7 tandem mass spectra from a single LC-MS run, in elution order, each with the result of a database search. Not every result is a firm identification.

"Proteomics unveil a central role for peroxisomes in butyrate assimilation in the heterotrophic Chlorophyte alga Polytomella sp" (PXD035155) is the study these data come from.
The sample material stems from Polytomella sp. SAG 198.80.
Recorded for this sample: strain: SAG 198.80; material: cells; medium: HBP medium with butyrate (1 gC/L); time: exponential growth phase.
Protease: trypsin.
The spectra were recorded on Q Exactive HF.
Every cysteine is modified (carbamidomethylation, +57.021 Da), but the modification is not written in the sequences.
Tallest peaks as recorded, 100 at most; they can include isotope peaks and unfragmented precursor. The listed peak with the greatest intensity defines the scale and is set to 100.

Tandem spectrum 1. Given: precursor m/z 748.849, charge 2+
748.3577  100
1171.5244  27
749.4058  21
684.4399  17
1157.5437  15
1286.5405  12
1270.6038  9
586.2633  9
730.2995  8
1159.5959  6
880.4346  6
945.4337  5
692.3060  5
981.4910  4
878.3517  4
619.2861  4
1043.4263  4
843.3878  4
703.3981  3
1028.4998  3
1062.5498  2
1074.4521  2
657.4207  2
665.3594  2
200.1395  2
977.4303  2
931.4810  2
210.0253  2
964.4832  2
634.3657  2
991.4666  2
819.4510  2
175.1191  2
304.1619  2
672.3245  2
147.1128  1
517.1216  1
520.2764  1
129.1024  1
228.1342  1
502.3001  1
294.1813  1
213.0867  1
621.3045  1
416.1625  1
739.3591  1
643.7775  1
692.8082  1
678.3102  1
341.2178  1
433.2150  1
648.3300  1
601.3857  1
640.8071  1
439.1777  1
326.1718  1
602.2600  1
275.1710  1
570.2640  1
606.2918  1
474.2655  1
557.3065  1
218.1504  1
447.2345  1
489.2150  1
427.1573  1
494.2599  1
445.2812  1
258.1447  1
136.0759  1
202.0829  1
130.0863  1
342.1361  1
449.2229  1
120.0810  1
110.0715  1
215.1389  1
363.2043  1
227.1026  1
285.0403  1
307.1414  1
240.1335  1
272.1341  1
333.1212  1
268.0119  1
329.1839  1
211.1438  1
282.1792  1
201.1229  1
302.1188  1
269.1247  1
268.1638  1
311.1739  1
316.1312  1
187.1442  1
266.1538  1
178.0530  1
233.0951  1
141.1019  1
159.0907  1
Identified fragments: 147.11 -> y1 +K; 294.18 -> y2 +F; 520.28 -> y4 +PE; 1171.52 -> y10; 586.26 -> y10 2+; 1286.54 -> y11 +D; 643.78 -> y11 2+; 692.31 -> y12 2+ +P; 211.14 -> b2 +LP; 326.17 -> b3 +D; 129.10 -> y1-H2O; 130.09 -> y1-NH3; 120.08 -> imm F; 692.81 -> y12 2+ isotope
Sequence: LPDPESTTNPEFK, carrying a sodium ion in place of a proton (+21.982 Da) at an undetermined site
Confidence: 0.90
Alternative assignments: none

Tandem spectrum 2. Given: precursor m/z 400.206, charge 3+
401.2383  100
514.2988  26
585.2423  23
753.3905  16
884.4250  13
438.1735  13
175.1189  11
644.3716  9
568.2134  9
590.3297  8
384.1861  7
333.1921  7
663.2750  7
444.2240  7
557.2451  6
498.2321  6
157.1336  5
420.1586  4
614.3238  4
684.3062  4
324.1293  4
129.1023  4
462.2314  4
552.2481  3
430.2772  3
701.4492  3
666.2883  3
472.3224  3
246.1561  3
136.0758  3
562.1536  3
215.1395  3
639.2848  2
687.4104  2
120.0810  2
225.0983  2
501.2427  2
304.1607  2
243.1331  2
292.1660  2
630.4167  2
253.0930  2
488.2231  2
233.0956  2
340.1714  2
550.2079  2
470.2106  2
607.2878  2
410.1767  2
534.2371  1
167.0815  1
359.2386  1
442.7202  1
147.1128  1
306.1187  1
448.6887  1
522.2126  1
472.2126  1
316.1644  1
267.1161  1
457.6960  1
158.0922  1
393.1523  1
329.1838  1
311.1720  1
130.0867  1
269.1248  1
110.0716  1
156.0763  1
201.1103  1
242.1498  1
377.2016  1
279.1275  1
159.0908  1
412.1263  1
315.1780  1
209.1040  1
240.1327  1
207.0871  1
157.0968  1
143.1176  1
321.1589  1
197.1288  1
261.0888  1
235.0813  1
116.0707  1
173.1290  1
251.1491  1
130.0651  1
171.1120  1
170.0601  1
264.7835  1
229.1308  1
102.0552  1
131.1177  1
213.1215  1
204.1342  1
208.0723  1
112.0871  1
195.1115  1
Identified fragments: 147.11 -> y1 +K; 333.19 -> y2 +W; 462.23 -> y3 +E; 590.33 -> y4 +K; 753.39 -> y5 +Y; 377.20 -> y5 2+; 884.43 -> y6 +M; 442.72 -> y6 2+; 129.10 -> y1-H2O; 130.09 -> y1-NH3; 316.16 -> y2-NH3; 444.22 -> y3-H2O; 498.23 -> y7-H2O 2+; 157.13 -> a2; 552.25 -> int. EMYK; 607.29 -> int. YKEW; 102.06 -> imm E; 136.08 -> imm Y; 159.09 -> imm W
Sequence: ALEMYKEWK with an M+1 precursor
Confidence: 0.99
Alternative assignments: none

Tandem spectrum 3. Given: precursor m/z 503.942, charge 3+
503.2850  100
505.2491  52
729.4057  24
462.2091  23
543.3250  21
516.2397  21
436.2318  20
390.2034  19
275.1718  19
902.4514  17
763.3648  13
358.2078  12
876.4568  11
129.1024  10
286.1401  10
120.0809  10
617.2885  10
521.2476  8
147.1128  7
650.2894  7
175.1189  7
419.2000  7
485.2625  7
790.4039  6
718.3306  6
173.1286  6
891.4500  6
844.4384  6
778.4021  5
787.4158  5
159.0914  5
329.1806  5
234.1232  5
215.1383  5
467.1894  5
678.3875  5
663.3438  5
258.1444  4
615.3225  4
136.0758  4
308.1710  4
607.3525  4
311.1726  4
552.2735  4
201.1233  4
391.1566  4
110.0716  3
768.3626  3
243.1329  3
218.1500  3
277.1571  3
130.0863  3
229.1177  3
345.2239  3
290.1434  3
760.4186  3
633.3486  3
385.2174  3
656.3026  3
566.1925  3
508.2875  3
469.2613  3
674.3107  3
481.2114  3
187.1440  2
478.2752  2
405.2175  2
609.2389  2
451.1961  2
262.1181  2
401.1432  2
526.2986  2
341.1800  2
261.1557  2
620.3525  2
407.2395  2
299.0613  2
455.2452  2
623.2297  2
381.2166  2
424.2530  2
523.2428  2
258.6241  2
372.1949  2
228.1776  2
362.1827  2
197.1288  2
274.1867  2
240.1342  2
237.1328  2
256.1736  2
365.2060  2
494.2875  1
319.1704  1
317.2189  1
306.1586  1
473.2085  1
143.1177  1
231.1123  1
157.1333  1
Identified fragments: 175.12 -> y1 +R; 290.14 -> y2 +D; 516.24 -> y4 +PE; 258.62 -> y4 2+; 617.29 -> y5 +T; 718.33 -> y6 +T; 902.45 -> y8 +AL; 201.12 -> b2 +SL; 508.29 -> b5 +AVH; 607.35 -> b6 +V; 678.39 -> b7 +A; 173.13 -> a2; 110.07 -> imm H
Sequence: SLAVHVALTTPEDR with an M+1 precursor
Confidence: 0.99
Alternative assignments: none

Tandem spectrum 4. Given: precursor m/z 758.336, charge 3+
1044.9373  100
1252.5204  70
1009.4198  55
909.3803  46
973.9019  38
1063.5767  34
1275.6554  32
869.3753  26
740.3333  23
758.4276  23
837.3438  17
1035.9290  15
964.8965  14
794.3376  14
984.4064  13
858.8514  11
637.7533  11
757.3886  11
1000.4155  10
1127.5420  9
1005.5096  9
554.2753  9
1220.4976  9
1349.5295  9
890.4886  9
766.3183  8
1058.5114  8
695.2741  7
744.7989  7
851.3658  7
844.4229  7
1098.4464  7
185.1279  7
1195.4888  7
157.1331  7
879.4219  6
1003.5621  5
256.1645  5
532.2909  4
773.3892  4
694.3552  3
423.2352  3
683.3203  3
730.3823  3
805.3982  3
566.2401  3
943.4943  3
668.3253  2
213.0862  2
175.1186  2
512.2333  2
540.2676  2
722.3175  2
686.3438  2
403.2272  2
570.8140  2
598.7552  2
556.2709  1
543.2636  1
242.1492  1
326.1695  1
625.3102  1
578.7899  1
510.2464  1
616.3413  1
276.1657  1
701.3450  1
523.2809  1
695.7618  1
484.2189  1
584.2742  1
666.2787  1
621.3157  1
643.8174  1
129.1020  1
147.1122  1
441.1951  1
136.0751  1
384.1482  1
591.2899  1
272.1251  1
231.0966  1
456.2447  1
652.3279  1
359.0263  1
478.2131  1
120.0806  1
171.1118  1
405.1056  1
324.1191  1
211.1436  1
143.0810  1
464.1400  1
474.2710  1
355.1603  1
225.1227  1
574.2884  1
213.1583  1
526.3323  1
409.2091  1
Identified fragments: 175.12 -> y1 +R; 276.17 -> y2 +T; 423.24 -> y3 +F; 554.28 -> y4 +M; 683.32 -> y5 +E; 740.33 -> y6 +G; 869.38 -> y7 +E; 984.41 -> y8 +D; 1098.45 -> y9 +N; 1195.49 -> y10 +P; 1252.52 -> y11 +G; 695.27 -> y12 2+ +D(na); 744.80 -> y13 2+ +V; 794.34 -> y14 2+ +V; 858.85 -> y15 2+ +E; 909.38 -> y16 2+ +T; 973.90 -> y17 2+ +E; 1009.42 -> y18 2+ +A; 1044.94 -> y19 2+ +A; 185.13 -> b2 +AL; 256.16 -> b3 +A; 456.24 -> b5 +AE; 722.32 -> y6-H2O; 851.37 -> y7-H2O; 964.90 -> y17-H2O 2+; 1000.42 -> y18-H2O 2+; 1035.93 -> y19-H2O 2+; 668.33 -> b7-H2O; 157.13 -> a2; 143.08 -> int. AA; 213.09 -> int. ET-H2O; 231.10 -> int. ET; 272.13 -> int. AAE; 384.15 -> int. GPND; 120.08 -> imm F
Sequence: ALAAETEVVDGPNDEGEMFTR + a sodium ion in place of a proton (+21.982 Da) (site open)
Confidence: 0.90
Alternative assignments: none

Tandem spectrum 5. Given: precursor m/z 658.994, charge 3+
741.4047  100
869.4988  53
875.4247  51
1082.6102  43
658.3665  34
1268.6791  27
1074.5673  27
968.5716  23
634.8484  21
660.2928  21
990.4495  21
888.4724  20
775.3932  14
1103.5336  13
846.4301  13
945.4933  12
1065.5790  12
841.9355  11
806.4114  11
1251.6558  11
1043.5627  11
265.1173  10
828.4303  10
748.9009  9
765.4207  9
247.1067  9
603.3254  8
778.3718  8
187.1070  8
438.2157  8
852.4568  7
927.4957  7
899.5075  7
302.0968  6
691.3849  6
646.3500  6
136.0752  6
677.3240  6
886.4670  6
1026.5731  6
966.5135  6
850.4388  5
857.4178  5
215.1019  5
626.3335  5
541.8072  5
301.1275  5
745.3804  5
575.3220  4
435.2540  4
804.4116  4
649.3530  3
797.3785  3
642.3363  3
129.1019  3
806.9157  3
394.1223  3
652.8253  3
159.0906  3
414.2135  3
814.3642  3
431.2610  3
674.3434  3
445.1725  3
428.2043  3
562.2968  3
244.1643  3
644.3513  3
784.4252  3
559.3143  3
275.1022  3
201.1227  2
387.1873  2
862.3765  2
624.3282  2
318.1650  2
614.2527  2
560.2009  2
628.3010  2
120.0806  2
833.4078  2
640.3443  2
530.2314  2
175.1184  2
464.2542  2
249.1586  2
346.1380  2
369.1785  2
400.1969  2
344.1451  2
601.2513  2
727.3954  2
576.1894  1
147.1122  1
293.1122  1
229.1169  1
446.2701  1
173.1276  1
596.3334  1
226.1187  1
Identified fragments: 644.35 -> y5; 741.40 -> y6 +P; 869.50 -> y7 +K; 435.25 -> y7 2+; 968.57 -> y8 +V; 1082.61 -> y9 +N; 541.81 -> y9 2+; 1268.68 -> y10 +W; 634.85 -> y10 2+; 691.38 -> y11 2+ +I; 748.90 -> y12 2+ +D; 806.41 -> y13 2+ +D; 841.94 -> y14 2+ +A; 293.11 -> b2 +EY; 1065.58 -> y9-NH3; 1251.66 -> y10-NH3; 626.33 -> y10-NH3 2+; 275.10 -> b2-H2O; 346.14 -> b3-H2O; 576.19 -> b5-H2O; 265.12 -> a2; 201.12 -> int. DI-CO; 229.12 -> int. DI; 301.13 -> int. WN; 302.10 -> int. ADD; 344.15 -> int. DDI; 400.20 -> int. WNV; 414.21 -> int. IWN; 428.20 -> int. PCR(me); 624.33 -> int. PCR(me)PV; 136.08 -> imm Y; 159.09 -> imm W; 806.92 -> y13 2+ isotope
Sequence: EYADDIWNVKPCR(me)PVV
Confidence: 0.85
Alternative assignments: none

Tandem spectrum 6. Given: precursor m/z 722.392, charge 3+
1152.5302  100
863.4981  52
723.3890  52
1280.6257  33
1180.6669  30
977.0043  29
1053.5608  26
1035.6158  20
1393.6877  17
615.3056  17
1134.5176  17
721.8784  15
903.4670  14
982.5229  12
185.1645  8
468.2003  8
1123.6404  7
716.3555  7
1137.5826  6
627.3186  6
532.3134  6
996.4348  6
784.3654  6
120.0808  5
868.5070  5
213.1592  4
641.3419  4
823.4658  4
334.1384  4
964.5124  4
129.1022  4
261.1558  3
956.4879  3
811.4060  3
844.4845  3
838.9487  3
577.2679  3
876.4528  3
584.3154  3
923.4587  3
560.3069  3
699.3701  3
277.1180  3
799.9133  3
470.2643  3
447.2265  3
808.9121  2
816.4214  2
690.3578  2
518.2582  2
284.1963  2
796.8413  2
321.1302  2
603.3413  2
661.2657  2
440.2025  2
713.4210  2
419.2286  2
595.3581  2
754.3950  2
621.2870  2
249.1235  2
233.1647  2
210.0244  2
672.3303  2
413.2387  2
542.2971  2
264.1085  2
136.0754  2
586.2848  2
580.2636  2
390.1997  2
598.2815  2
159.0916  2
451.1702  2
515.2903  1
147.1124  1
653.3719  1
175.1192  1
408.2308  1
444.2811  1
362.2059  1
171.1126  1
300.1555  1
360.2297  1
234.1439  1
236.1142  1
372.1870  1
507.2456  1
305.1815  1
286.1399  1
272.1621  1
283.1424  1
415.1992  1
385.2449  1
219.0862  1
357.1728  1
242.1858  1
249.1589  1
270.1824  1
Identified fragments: -
Sequence: unidentified

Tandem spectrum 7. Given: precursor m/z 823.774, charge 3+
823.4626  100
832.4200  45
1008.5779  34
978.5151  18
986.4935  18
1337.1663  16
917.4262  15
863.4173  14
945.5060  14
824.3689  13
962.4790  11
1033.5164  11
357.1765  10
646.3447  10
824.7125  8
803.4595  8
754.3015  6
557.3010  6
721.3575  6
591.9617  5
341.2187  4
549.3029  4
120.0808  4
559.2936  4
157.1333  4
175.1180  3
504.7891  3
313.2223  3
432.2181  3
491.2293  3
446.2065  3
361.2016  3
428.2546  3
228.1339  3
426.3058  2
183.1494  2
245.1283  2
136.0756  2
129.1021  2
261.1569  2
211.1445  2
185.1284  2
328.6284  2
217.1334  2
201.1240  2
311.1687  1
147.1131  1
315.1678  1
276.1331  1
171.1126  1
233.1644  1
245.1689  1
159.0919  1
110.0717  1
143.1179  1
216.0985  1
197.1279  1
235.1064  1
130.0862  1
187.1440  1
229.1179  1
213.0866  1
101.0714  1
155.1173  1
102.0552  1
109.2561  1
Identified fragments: 147.11 -> y1 +K; 261.16 -> y2 +N; 863.42 -> y9; 432.22 -> y9 2+; 962.48 -> y10 +V; 1033.52 -> y11 +A; 357.18 -> b3 +QDL; 803.46 -> b15 2+; 129.10 -> y1-H2O; 130.09 -> y1-NH3; 315.17 -> y3-NH3; 549.30 -> b5-H2O; 101.07 -> a1; 216.10 -> a2; 110.07 -> imm H; 120.08 -> imm F
Sequence: QDLLPFIISHASLAVSTANSAANK with an M+1 precursor
Confidence: 0.85
Alternative assignments: none